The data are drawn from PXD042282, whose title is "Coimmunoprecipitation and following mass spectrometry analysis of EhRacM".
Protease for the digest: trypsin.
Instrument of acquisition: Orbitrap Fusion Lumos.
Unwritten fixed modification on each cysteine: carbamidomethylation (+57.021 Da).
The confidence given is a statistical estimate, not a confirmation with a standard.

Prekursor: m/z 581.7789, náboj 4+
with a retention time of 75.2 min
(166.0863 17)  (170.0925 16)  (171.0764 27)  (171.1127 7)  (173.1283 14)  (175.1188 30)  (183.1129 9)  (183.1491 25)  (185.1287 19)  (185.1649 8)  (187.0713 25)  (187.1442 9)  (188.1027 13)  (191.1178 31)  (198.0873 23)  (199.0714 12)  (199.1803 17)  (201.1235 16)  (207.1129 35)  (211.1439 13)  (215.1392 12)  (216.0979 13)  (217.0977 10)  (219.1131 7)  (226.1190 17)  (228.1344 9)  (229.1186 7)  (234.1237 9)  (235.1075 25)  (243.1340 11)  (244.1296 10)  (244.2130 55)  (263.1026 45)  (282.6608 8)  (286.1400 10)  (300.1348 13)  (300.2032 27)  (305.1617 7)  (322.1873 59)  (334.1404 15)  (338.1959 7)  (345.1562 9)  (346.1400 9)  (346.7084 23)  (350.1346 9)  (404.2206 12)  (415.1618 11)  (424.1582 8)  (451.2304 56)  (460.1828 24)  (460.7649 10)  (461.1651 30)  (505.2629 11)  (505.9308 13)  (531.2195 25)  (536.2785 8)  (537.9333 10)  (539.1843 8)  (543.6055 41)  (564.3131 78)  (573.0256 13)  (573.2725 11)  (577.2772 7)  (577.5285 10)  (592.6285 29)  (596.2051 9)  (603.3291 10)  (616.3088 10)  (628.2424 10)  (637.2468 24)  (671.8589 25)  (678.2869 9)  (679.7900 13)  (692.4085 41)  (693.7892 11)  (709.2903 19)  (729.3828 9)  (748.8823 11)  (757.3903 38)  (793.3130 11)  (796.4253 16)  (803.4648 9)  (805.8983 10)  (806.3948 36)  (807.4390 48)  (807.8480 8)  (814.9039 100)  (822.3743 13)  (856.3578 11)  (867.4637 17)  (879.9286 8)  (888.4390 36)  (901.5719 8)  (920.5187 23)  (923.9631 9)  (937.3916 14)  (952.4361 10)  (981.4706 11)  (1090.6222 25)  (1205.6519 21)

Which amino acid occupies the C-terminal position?
That is arginine (R).

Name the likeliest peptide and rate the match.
{"QSFDAFDGNHDGILDKLEFR": "99%"}

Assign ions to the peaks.
814.9039 y14^2+; 564.3131 y4; 322.1873 y2; 451.2304 y3; 807.4390 y6; 263.1026 internal FD; 692.4085 y5; 543.6055 y14^3+; 757.3903 y13^2+; 888.4390 y15^2+; 806.3948 y14-NH3^2+; 207.1129 internal SF-CO; 191.1178 internal AF-CO; 175.1188 y1; 461.1651 b4-NH3; 592.6285 y15^3+; 671.8589 y11^2+; 187.0713 internal DA; 1090.6222 y9; 235.1075 internal SF; 531.2195 b5-H2O; 637.2468 b12-H2O^2+; 460.1828 b4-H2O; 346.7084 y5^2+; 920.5187 y7; 198.0873 b2-H2O; 1205.6519 y10; 226.1190 y3^2+; 201.1235 internal LD-CO; 334.1404 internal FDA; 188.1027 a2; 216.0979 b2; 199.0714 b2-NH3; 404.2206 y6^2+; 215.1392 internal LE-CO; 243.1340 internal LE; 505.2629 y13^3+; 748.8823 y13-NH3^2+; 793.3130 b7-H2O; 981.4706 y17^2+; 693.7892 b13-H2O^2+; 616.3088 y16^3+; 460.7649 y7^2+; 217.0977 internal SF-H2O; 286.1400 internal DGI; 244.1296 internal DK; 603.3291 y10^2+; 577.5285 parent-H2O^4+ M+1; 805.8983 y14-H2O^2+; 346.1400 b3-NH3; 345.1562 b3-H2O; 678.2869 b6-H2O; 350.1346 internal SFD; 923.9631 y16^2+; 424.1582 internal DGNH; 807.8480 b15-H2O^2+; 879.9286 y15-NH3^2+; 282.6608 y4^2+; 338.1959 y5-NH3^2+; 171.1127 internal GI; 577.2772 parent-H2O^4+; 219.1131 internal AF; 305.1617 y2-NH3; 229.1186 internal LD

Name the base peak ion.
m/z 814.9039 represents y14^2+, namely the last 14 residues (DGNHDGILDKLEFR), charge 2+.

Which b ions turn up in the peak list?
b2.

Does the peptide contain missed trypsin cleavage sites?
1; cleavage was missed after K16.